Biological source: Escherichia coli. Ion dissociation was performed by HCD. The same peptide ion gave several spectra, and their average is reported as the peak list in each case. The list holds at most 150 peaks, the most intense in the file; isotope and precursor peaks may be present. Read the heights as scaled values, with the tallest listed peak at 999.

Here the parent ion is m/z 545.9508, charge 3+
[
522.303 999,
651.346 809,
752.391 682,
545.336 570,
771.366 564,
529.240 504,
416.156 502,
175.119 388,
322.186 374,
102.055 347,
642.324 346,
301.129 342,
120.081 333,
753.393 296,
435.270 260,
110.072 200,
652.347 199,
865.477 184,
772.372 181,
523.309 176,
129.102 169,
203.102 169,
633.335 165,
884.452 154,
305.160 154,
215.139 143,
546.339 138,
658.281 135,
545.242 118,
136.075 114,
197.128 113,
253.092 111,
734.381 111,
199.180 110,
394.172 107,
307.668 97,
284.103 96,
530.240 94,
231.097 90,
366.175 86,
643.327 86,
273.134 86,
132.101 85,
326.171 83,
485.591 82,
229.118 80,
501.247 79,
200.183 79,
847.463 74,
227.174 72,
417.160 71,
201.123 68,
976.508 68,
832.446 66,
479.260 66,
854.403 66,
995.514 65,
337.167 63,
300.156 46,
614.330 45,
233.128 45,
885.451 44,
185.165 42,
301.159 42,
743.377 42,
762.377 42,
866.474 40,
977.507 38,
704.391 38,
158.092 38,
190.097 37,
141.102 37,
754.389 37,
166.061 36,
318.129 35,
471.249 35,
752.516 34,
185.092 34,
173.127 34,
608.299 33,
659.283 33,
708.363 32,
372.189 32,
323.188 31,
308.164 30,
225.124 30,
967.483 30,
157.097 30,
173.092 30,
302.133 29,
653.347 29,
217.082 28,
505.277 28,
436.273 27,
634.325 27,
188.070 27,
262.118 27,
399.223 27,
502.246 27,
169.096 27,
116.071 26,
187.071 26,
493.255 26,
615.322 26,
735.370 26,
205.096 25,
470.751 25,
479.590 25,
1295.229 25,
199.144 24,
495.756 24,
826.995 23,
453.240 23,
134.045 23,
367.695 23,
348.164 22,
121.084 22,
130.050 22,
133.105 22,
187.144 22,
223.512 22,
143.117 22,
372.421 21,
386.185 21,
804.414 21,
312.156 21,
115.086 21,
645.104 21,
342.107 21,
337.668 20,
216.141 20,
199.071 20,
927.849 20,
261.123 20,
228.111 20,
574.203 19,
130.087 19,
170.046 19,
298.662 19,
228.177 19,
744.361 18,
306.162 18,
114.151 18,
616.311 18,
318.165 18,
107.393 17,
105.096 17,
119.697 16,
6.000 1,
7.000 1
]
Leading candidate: YHDLIELTESLFR
Conf.: 99%
Competing matches: none in contention
Theoretical neutral mass: 1634.8304 Da
Explained intensity: 75%
Cleavages seen: 11 of 12
Taxon: Escherichia coli
Order not fixed by the main ion series: Y1-H2
Marked peaks: imm(E) at 102.055; imm(H) at 110.072; imm(F) at 120.081; imm(F) 13C at 121.084; imm(Y) at 136.075; y1-NH3 at 158.092; internal SL-CO at 173.127; y1 at 175.119; internal LT-CO at 187.144; internal LT-H2O at 197.128; internal ES-H2O at 199.071; internal LI-CO at 199.180; internal SL at 201.123; internal TE-CO at 203.102; internal LT at 215.139; internal LT 13C at 216.141; internal ES at 217.082; internal LI at 227.174; internal LI 13C at 228.177; internal DL at 229.118; internal TE at 231.097; internal HD at 253.092; a2 at 273.134; b2 at 301.129; b2 13C at 302.133; y2-NH3 at 305.160; y2-NH3 13C at 306.162; internal TES at 318.129; y2 at 322.186; y2 13C at 323.188; internal HDL at 366.175; y6-H2O^2 at 367.695; b6^2 at 386.185; b3 at 416.156; b3 13C at 417.160; y3 at 435.270; y3 13C at 436.273; internal DLIE at 471.249; internal HDLI at 479.260; b8^2 at 493.255; a4 at 501.247; a4 13C at 502.246; y4-NH3 at 505.277; y4 at 522.303; y4 13C at 523.309; b4 at 529.240; b4 13C at 530.240; a5 at 614.330; a5 13C at 615.322; y5-H2O at 633.335; y5-NH3 at 634.325; b5 at 642.324; b5 13C at 643.327; y5 at 651.346; y5 13C at 652.347; y5 13C2 at 653.347; y6-H2O at 734.381; y6-NH3 at 735.370; a6 at 743.377; y6 at 752.391; y6 13C at 753.393; y6 13C2 at 754.389; b6 at 771.366; b6 13C at 772.372; y7-H2O at 847.463; y7 at 865.477; y7 13C at 866.474; b7 at 884.452; b7 13C at 885.451; b8-H2O at 967.483; y8-H2O at 976.508; y8-H2O 13C at 977.507